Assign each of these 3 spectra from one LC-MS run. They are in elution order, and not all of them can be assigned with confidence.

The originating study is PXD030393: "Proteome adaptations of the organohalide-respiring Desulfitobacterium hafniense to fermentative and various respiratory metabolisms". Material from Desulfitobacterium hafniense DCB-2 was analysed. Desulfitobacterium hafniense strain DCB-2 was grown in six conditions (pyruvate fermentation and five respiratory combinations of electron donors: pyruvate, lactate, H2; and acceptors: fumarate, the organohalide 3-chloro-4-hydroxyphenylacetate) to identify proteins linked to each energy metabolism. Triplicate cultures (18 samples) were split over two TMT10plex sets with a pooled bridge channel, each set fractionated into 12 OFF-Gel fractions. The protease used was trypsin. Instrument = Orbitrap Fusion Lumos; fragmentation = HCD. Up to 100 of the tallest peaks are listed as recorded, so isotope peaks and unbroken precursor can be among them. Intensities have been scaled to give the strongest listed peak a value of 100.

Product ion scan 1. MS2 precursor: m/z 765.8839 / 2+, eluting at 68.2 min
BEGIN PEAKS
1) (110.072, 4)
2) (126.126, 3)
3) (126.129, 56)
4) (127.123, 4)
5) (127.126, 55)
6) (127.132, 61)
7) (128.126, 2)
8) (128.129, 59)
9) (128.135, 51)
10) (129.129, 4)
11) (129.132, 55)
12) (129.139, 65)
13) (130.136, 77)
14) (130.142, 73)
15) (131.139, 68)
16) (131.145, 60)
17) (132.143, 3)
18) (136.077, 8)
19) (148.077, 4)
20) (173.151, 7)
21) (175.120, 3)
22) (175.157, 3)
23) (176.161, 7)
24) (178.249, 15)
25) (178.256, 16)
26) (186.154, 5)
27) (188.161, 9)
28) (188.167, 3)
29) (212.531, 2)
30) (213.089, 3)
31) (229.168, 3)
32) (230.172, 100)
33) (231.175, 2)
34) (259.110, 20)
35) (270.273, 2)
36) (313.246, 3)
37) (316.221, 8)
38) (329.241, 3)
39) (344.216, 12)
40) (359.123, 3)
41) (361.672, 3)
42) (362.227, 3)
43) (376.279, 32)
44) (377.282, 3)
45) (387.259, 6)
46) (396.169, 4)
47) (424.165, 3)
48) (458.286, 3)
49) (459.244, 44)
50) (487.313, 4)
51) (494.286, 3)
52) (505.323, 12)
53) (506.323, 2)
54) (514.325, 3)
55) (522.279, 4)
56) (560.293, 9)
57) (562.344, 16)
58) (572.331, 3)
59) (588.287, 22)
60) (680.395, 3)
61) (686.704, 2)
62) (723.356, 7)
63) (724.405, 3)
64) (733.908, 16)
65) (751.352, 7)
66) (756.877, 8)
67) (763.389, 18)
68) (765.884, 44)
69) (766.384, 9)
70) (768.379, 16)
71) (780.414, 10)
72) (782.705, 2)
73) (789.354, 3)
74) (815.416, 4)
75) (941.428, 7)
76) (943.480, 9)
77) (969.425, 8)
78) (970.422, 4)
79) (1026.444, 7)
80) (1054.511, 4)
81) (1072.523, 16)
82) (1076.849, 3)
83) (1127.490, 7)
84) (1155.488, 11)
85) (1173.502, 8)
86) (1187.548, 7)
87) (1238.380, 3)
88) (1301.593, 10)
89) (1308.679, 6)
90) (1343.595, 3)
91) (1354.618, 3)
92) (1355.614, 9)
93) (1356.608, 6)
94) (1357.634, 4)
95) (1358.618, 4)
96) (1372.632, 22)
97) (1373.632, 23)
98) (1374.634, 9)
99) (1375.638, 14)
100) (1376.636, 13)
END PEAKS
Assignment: (tmt)-NDEYW(diox)GEK(tmt) - 90%
Mass error: +8.4 ppm
Neutral mass: 1529.753 Da
Peak assignments:
mz,ion
230.172,tag ion
130.136,reporter
130.142,reporter
131.139,reporter
129.139,reporter
127.132,reporter
131.145,reporter
128.129,reporter
126.129,reporter
129.132,reporter
127.126,reporter
128.135,reporter
765.884,precursor(2+)
459.244,b(2)
376.279,y(1)
588.287,b(3)
763.389,y(4)-17
562.344,y(3)
1072.523,y(6)
344.216,b(1)
505.323,y(2)
1155.488,b(7)
780.414,y(4)
766.384,precursor(2+) isotope
560.293,a(3)
943.480,y(5)
136.077,immonium Y
756.877,precursor-18(2+)
969.425,b(5)
316.221,a(1)
751.352,b(4)
1127.490,a(7)
723.356,a(4)
1026.444,b(6)
1187.548,y(7)
941.428,a(5)
1054.511,y(6)-18
970.422,b(5) isotope
487.313,y(2)-18
129.129,reporter
127.123,reporter
126.126,reporter
132.143,reporter isotope
377.282,y(1) isotope
231.175,tag ion isotope
506.323,y(2) isotope
128.126,reporter

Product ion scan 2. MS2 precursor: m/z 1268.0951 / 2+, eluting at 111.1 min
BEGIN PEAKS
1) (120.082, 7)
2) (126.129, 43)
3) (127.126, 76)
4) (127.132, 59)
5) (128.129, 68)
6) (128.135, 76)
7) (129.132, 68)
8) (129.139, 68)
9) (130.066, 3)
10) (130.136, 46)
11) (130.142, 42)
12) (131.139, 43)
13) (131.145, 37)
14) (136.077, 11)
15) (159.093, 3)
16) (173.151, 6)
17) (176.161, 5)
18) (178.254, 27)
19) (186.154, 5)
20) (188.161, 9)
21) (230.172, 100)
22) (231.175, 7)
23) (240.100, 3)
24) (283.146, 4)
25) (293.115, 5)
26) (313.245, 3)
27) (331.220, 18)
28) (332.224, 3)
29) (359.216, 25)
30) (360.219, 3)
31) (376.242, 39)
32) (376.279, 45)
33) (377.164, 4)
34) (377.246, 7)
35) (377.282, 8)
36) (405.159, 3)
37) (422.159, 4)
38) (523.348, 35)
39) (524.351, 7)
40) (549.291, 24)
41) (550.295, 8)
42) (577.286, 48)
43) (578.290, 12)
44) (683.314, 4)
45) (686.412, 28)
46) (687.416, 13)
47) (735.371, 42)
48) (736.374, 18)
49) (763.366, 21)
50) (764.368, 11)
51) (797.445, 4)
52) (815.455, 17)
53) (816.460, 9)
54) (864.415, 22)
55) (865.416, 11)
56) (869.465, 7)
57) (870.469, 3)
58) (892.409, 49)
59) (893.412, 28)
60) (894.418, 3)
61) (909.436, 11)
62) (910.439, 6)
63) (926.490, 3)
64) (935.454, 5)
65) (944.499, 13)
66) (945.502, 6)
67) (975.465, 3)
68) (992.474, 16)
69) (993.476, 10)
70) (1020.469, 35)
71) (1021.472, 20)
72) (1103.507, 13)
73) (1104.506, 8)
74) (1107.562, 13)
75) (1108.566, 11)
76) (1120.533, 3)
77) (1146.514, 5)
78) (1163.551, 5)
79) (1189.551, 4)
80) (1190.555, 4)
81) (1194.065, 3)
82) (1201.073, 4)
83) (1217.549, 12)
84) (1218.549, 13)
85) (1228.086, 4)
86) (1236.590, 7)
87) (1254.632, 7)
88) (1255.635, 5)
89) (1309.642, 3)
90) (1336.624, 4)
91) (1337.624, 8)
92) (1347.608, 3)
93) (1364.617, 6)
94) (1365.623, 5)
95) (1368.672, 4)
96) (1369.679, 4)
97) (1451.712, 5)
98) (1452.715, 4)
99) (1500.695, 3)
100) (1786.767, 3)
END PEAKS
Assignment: (tmt)-EW(diox)WEQM(ox)NFYEEYFK(tmt) - 90%
Mass error: +9.9 ppm
Neutral mass: 2534.176 Da
Peak assignments:
mz,ion
230.172,tag ion
128.135,reporter
127.126,reporter
129.132,reporter
128.129,reporter
129.139,reporter
127.132,reporter
892.409,b(4)
577.286,b(2)
130.136,reporter
376.279,y(1)
126.129,reporter
131.139,reporter
130.142,reporter
735.371,a(3)
131.145,reporter
1020.469,b(5)
523.348,y(2)
893.412,b(4) isotope
686.412,y(3)
359.216,b(1)
549.291,a(2)
864.415,a(4)
763.366,b(3)
1021.472,b(5) isotope
331.220,a(1)
736.374,a(3) isotope
815.455,y(4)
992.474,a(5)
1107.562,y(6)
1103.507,b(6)-64
944.499,y(5)
687.416,y(3) isotope
1218.549,b(7)-64 isotope
1217.549,b(7)-64
578.290,b(2) isotope
136.077,immonium Y
1108.566,y(6) isotope
865.416,a(4) isotope
764.368,b(3) isotope
993.476,a(5) isotope
816.460,y(4) isotope
1104.506,b(6)-64 isotope
377.282,y(1) isotope
550.295,a(2) isotope
1254.632,y(7)
524.351,y(2) isotope
120.082,immonium F
231.175,tag ion isotope
1364.617,b(8)-64
945.502,y(5) isotope
293.115,int. YE
1255.635,y(7) isotope
1365.623,b(8)-64 isotope
1451.712,y(9)-64
1369.679,y(8) isotope
1452.715,y(9)-64 isotope
1368.672,y(8)
797.445,y(4)-18
377.164,int. W(diox)W-28
422.159,int. YEE
360.219,b(1) isotope
332.224,a(1) isotope
894.418,b(4) 2nd isotope
926.490,y(5)-18
159.093,immonium W
405.159,int. W(diox)W

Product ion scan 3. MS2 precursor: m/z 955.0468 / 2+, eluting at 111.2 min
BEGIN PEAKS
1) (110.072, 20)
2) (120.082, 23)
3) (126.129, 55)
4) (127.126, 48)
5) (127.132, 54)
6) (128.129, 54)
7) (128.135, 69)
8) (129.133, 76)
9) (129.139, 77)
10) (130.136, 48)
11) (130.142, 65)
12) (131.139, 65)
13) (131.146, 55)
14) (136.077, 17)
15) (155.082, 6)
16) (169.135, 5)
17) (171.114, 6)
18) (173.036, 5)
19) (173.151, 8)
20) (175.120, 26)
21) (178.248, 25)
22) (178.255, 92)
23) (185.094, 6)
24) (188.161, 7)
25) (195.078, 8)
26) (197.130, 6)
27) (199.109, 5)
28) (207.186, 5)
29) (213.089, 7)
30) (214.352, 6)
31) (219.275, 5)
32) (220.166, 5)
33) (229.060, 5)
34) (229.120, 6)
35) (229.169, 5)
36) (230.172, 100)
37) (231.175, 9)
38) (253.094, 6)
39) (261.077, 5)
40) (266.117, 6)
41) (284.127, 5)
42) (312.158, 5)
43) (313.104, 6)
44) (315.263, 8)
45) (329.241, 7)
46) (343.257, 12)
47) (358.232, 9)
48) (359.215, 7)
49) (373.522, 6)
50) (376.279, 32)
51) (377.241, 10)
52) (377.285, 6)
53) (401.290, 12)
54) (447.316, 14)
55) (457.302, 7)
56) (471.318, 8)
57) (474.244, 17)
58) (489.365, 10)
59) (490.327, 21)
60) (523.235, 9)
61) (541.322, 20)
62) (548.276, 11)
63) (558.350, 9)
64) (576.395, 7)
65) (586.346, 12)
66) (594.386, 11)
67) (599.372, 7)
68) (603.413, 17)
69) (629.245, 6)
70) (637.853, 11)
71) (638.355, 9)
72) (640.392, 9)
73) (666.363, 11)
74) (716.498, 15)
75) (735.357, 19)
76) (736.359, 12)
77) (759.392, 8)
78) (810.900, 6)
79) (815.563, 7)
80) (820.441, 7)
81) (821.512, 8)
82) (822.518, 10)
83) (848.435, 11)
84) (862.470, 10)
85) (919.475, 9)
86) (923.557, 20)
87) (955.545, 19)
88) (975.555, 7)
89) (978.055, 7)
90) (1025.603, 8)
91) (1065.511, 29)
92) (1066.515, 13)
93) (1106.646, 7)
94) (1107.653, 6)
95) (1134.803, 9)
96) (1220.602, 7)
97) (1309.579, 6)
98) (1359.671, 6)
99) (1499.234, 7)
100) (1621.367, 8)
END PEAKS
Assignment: (tmt)-EDAW(kyn)LATEALSLK(tmt) - 40%; another sequence or form - 60%
Neutral mass: 1908.079 Da
Peak assignments:
mz,ion
230.172,tag ion
129.139,reporter
129.133,reporter
128.135,reporter
131.139,reporter
130.142,reporter
126.129,reporter
131.146,reporter
127.132,reporter
128.129,reporter
130.136,reporter
127.126,reporter
376.279,y(1)
735.357,b(4)
474.244,b(2)
736.359,b(4) isotope
848.435,b(5)
489.365,y(2)
231.175,tag ion isotope
919.475,b(6)
820.441,a(5)
359.215,b(1)
1220.602,b(9)
576.395,y(3)
377.285,y(1) isotope